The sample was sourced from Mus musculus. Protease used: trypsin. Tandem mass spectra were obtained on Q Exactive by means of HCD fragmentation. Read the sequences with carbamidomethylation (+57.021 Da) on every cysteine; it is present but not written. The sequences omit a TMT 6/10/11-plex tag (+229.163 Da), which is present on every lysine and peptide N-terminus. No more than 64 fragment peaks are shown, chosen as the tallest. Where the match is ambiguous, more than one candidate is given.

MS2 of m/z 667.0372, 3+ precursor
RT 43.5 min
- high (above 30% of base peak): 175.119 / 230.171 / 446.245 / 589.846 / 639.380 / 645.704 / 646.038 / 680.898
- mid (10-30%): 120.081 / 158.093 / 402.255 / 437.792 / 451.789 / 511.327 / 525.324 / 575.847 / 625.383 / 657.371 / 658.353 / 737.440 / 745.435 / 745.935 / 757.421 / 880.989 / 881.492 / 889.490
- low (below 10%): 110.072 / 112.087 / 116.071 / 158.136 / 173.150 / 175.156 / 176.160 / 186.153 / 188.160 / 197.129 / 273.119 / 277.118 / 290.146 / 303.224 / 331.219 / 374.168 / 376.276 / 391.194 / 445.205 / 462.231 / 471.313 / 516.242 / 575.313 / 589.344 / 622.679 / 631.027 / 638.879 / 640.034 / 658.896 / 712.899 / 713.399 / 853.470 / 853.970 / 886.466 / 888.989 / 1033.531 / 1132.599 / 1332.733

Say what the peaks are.
175.119: y1 +R; 290.146: y2 +D; 391.194: y3 +T; 462.231: y4 +A; 575.313: y5 +L; 331.219: b1 +T; 446.245: b2 +D; 402.255: b3++ +K; 451.789: b4++ +V; 525.324: b5++ +F; 589.846: b6++ +E; 639.380: b7++ +V; 712.899: b8++ +M(ox); 158.093: y1-NH3; 273.119: y2-NH3; 374.168: y3-NH3; 445.205: y4-NH3; 658.353: y6-CH4SO; 757.421: y7-CH4SO; 886.466: y8-CH4SO; 1033.531: y9-CH4SO; 1132.599: y10-CH4SO; 303.224: a1; 645.704: p-CH4SO+++; 112.087: R-NH3 immonium; 120.081: F immonium; 230.171: whole tag; 646.038: p-CH4SO+++ iso1; 713.399: b8++ iso1

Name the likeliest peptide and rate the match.
TDKVFEVM(ox)LATDR - 99%

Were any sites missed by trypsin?
The peptide has 1, after K3.